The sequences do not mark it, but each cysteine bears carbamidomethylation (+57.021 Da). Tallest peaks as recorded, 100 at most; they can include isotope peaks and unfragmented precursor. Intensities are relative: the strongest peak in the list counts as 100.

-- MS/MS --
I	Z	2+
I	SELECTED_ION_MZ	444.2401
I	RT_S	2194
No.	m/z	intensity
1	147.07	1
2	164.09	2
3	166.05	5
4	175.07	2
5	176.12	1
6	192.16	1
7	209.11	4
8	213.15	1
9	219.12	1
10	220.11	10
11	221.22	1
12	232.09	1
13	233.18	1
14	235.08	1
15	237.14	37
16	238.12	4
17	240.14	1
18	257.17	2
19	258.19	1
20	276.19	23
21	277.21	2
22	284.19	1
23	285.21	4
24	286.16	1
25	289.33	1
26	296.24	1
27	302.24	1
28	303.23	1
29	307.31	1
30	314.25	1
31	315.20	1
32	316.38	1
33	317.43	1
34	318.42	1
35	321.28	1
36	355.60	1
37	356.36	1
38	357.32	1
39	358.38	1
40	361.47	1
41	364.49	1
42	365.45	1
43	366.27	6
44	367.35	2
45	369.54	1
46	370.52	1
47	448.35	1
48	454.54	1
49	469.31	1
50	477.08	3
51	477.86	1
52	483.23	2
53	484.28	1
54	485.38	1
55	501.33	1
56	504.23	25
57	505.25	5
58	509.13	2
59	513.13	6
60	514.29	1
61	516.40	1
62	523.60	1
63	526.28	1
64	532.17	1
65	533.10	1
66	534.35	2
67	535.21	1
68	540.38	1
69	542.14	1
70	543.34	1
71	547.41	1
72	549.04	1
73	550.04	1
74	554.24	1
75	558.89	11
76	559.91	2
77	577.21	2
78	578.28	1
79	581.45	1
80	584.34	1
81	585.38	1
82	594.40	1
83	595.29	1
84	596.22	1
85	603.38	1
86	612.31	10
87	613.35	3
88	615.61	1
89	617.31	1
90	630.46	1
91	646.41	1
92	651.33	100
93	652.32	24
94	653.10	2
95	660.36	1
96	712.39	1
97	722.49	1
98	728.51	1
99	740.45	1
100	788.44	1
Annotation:
y2 276.19
y4 504.23
y5 651.33
b2 237.14
b5 612.31
b2-NH3 220.11
b3-H2O 366.27
a2 209.11
b3-H2O 13C 367.35
y4 13C 505.25
b5 13C 613.35
y5 13C 652.32
Possible peptides:
1) VHFVETR	near certain
PTMs: none; Theoretical neutral mass: 886.4661 Da; Backbone bonds with an ion: 3 of 6; Source protein: PilZ domain-containing protein (B9G79_05710, A0A1Z3N6N1); Location: 136-142; Measured neutral mass: 886.466 Da; Order not shown by the fragments: V1-H2, V4-E5, T6-R7

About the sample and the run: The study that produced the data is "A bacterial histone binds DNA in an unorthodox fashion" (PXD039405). Experimental condition: organism: Bdellovibrio bacteriovorus; material: cells; extract: sucrose gradient top fraction (soluble cytosolic proteins); method: LTQ Orbitrap Velos, CID, 120 min stepped gradient. The enzyme used for digestion was trypsin. Peptide fragmentation: CID. Fragment m/z values are accurate only to about 0.5.